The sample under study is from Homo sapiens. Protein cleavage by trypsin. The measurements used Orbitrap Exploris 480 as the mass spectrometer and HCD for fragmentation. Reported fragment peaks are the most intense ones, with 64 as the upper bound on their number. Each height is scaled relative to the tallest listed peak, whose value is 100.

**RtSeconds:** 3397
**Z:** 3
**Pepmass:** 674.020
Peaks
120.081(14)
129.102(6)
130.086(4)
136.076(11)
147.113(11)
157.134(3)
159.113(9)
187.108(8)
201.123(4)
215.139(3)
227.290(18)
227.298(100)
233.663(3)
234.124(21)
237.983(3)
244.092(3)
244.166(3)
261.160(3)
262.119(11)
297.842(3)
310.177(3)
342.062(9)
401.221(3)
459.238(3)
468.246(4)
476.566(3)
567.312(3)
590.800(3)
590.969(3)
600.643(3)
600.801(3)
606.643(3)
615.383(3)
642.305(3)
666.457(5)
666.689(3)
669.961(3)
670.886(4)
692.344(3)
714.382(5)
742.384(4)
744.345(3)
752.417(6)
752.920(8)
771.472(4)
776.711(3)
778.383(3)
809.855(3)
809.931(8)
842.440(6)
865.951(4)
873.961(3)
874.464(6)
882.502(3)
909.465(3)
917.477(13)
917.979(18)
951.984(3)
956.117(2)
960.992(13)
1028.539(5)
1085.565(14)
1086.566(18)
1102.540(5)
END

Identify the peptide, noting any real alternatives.
VSSQDYGRDLQGVQNLLK (prob. 0.99)

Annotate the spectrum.
y16++ 13C 917.979, y16++ 917.477, y17++ 960.992, y1 147.113, imm. Y 136.076, a2 159.113, y14++ 809.931, y13++ 13C 752.920, b2 187.108, y13++ 752.417, y1-H2O 129.102, y12++ 670.886, y7 771.472, y1-NH3 130.086, y8-NH3 882.502, y15++ 873.961, y4++ 244.166, y17-H2O++ 951.984, y5 615.383

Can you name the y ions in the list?
y1, y4, y5, y7, y12, y13, y14, y15, y16 and y17.

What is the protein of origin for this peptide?
Spectrin alpha chain, erythrocytic 1 (SPTA1, P02549), residues 1736 to 1753.

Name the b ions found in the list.
b2.

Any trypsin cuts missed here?
1 missed: after R8.